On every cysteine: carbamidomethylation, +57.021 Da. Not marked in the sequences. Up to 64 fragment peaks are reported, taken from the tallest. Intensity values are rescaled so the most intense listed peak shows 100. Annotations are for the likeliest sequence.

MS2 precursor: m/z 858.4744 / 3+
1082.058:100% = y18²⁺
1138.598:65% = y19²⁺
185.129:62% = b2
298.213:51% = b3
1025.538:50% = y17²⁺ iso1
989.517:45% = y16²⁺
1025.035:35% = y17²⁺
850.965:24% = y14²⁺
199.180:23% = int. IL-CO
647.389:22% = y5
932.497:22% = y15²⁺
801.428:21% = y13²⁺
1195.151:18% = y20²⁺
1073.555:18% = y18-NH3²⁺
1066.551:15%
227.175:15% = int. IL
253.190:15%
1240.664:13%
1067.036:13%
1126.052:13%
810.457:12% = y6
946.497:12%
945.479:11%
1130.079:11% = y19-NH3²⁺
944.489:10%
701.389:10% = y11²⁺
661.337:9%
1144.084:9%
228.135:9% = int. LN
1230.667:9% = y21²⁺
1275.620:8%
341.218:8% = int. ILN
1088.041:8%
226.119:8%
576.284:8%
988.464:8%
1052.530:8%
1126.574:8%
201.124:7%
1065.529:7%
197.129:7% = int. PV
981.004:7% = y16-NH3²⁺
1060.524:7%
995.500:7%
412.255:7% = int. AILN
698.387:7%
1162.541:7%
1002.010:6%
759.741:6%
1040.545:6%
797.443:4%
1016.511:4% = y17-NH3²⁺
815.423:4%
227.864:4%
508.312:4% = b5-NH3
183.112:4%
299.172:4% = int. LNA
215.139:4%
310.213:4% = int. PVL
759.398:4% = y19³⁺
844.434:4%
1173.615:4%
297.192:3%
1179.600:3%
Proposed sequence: LAILNANYVAERLNAHYPVLYR - near certain
Modified residues: none
Chemical formula: C119H185N33O31
Calculated monoisotopic mass: 2572.3914 Da
Error: +3.9 ppm
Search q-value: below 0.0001
Precursor neutral mass: 2572.401 Da
Order not fixed by the main ion series: A10-E11, R12-H16, P18-R22

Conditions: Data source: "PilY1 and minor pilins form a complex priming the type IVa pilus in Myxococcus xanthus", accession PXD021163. The specimen is from Myxococcus xanthus DK 1622. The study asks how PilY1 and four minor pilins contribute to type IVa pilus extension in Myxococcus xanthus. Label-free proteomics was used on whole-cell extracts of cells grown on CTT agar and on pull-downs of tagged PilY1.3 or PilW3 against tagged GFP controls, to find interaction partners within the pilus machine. Proteins were proteolysed with trypsin. Measured on Q Exactive.